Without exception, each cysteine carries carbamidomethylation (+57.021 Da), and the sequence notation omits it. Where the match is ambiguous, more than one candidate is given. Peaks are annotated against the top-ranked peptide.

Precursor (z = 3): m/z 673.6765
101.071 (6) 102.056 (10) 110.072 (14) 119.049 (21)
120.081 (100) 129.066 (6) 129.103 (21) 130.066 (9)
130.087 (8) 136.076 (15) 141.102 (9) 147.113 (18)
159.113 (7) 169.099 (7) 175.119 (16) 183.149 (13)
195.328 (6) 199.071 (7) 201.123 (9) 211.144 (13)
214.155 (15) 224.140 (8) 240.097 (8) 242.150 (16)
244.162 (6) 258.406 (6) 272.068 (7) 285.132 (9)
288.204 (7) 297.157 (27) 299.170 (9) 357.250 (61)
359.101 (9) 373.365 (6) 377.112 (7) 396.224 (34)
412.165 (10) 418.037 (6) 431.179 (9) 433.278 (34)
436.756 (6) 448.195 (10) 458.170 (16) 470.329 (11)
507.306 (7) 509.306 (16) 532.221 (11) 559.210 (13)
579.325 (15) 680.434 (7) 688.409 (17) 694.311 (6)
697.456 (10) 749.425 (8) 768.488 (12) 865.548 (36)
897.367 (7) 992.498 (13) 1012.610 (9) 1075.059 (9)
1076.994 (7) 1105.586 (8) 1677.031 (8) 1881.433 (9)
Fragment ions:
120.08	immonium F
357.25	y3
865.55	y8
433.28	y8++
396.22	PAQV internal
297.16	PAQ internal
129.10	y1-H2O
147.11	y1
509.31	PAQVI internal
458.17	b4-H2O
183.15	IP-CO internal
211.14	IP internal
559.21	b5-H2O
768.49	y7
470.33	y4
102.06	a1
697.46	y6
359.10	b3-H2O
201.12	VT internal
431.18	SDLD internal
1012.61	y9
299.17	AQV internal
130.09	y1-NH3
272.07	b2-H2O
680.43	y6-NH3
377.11	b3
101.07	immonium Q
Proposed sequence: ECSVTSDLDFPAQVIPLK
Probability: 90%
Modified residues: only the fixed ones
Formula: C89H143N21O30S
Calculated mass: 2018.0030 Da
Share of listed intensity explained: 60%
Bonds covered: 8 of 17
Protein match: Histone-lysine N-methyltransferase EZH2 (Ezh2, Q61188)
Protein's organism: Mus musculus
Measured neutral mass: 2018.008 Da
Residues the ladder does not order: E1-S3, V4-D9, Q13-V14, P16-L17

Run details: Sampled organism(s): Mus musculus. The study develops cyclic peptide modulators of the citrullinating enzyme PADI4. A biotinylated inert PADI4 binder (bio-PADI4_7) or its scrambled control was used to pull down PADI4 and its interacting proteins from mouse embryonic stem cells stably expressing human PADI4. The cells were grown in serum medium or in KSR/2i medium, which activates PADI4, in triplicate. Recorded for this sample: strain: E14 mouse embryonic stem cells; material: cell lysate; genotype: stable expression of human PADI4; extract: cyclic peptide pull-down. The proteins had been digested by trypsin. How were the spectra acquired? On Q Exactive, using HCD.